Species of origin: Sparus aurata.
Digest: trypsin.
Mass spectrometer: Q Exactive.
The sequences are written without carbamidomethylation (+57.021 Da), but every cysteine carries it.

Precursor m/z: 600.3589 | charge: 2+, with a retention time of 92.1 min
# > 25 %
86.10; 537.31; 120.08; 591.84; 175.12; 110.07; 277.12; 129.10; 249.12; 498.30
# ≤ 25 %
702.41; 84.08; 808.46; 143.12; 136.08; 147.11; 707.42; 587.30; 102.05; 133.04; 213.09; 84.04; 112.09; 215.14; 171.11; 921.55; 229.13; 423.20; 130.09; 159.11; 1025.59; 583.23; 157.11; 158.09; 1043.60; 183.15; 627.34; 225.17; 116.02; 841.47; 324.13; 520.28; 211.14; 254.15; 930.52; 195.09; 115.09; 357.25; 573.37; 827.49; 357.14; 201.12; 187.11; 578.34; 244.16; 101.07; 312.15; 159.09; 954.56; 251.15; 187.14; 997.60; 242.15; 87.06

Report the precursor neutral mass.
1198.703 Da [(m/z − 1.00728) × 2].

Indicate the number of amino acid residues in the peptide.
Residues: 10.

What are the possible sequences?
* RLLDELTLAR, probability 99%

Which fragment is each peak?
{"imm E-H2O": 84.04, "imm L/I": 86.10, "imm E": 102.05, "imm R-NH3": 112.09, "y1-H2O": 157.11, "y1-NH3": 158.09, "y1": 175.12, "y2-NH3": 229.13, "b4": 498.30, "y5": 573.37, "precursor-NH3^2": 591.84, "b5": 627.34, "y6": 702.41, "b7": 841.47, "y8": 930.52, "b8": 954.56, "a9": 997.60, "b9": 1025.59, "y9": 1043.60}

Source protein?
Keratin 15 (krt94, A0A671TYG0), residues 222 to 231.